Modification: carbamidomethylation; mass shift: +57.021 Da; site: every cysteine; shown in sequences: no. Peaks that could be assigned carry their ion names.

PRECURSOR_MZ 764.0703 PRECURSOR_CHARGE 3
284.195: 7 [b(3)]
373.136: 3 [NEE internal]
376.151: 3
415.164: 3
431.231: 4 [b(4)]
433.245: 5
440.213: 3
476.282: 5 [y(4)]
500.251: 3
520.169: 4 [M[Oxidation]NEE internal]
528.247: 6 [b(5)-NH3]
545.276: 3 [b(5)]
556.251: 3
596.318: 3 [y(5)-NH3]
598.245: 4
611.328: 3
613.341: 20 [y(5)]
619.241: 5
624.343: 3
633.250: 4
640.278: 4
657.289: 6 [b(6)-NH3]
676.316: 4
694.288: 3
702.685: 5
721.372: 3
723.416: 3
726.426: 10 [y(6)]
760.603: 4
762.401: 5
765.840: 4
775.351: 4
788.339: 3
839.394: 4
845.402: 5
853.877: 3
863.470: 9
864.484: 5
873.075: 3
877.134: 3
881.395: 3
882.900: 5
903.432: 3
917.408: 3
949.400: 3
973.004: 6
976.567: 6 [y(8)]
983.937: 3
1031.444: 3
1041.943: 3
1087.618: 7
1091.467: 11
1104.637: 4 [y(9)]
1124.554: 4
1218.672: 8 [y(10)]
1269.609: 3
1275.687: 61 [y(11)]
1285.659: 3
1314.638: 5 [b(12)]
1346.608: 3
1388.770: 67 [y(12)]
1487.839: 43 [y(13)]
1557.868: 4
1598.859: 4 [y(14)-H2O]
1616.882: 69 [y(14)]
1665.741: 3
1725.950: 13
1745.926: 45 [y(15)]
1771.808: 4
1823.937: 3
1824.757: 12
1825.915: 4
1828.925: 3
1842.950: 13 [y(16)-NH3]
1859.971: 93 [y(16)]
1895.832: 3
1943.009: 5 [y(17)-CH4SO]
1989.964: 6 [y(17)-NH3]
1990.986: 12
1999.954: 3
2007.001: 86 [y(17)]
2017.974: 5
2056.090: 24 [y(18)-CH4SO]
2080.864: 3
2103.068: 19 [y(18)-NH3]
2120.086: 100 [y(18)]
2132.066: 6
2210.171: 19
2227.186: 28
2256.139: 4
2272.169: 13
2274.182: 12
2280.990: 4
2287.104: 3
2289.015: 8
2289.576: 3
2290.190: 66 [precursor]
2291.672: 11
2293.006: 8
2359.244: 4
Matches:
1) GILM[Oxidation]NEEVLGNQIHLHVTTR | 99%
Modifications: oxidation on M4
Chemical formula: C98H164N30O31S
Bond coverage: 14 of 19
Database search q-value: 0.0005
Species: Mus musculus
Neutral mass: 2289.189 Da

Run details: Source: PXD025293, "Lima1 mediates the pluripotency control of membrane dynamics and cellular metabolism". Material from Mus musculus was analysed. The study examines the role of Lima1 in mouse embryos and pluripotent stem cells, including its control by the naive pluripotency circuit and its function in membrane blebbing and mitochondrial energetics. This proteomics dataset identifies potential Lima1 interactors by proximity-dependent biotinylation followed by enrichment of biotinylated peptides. Recorded for this sample: treatment: proximity-dependent biotinylation of Lima1 interactors; extract: anti-biotin antibody enrichment of biotinylated peptides. Digested with trypsin. Spectrometer: timsTOF Pro. Charge deconvolution was applied to those fragments whose charge was readable.